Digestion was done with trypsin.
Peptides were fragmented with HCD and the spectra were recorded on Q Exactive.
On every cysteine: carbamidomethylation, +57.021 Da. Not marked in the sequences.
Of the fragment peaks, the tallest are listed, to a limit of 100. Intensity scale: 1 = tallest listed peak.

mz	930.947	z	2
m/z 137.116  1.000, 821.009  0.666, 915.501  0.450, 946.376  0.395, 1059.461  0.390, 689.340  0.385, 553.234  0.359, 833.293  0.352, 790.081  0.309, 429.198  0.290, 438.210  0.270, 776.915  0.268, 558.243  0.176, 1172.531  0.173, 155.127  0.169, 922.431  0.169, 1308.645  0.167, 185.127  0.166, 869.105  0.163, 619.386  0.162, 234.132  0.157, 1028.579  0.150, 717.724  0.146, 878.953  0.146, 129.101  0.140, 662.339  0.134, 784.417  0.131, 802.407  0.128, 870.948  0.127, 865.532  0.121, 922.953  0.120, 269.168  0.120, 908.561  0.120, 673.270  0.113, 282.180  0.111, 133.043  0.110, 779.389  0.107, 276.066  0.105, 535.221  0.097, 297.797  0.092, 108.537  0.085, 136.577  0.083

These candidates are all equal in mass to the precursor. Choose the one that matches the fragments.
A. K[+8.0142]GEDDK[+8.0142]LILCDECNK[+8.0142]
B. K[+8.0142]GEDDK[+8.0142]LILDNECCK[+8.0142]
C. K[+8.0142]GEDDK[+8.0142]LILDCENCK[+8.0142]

A, i.e. K[+8.0142]GEDDK[+8.0142]LILCDECNK[+8.0142].

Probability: 99%
Fragment matches:
| m/z | ion |
|---|---|
| 133.043 | imm C(cam) |
| 137.116 | y1-H2O |
| 155.127 | y1 |
| 269.168 | y2 |
| 276.066 | internal CD |
| 429.198 | y3 |
| 438.210 | b4 |
| 535.221 | b5-H2O |
| 553.234 | b5 |
| 558.243 | y4 |
| 673.270 | y5 |
| 689.340 | b6 |
| 784.417 | b7-H2O |
| 802.407 | b7 |
| 833.293 | y6 |
| 915.501 | b8 |
| 922.431 | prec-NH3^2 |
| 946.376 | y7 |
| 1028.579 | b9 |
| 1059.461 | y8 |
| 1172.531 | y9 |
| 1308.645 | y10 |